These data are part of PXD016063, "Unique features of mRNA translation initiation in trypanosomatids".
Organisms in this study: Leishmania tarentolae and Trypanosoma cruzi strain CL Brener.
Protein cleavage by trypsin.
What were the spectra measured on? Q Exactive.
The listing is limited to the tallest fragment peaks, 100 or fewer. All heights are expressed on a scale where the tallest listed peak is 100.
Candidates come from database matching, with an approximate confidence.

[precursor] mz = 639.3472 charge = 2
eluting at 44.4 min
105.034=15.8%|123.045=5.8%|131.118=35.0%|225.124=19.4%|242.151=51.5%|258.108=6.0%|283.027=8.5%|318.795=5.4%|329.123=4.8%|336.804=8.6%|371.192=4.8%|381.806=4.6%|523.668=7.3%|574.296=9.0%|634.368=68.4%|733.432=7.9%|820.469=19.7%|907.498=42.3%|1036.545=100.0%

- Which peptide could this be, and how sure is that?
  LQESSVPYKAR [99%]

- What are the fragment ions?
  b2-NH3 225.124, b2 242.151, internal-QE 258.108, b3 371.192, y10-NH3²⁺ 574.296, y5 634.368, y6 733.432, y7 820.469, y8 907.498, y9 1036.545

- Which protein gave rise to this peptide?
  ATP-dependent DEAD/H RNA helicase (Tc00.1047053508153.1050, Q4E5Z1, Trypanosoma cruzi), residues 1986 to 1996; it is shared, with other genes numbering 1.

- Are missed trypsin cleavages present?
  It contains 1, located after K9.

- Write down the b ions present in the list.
  b2 and b3.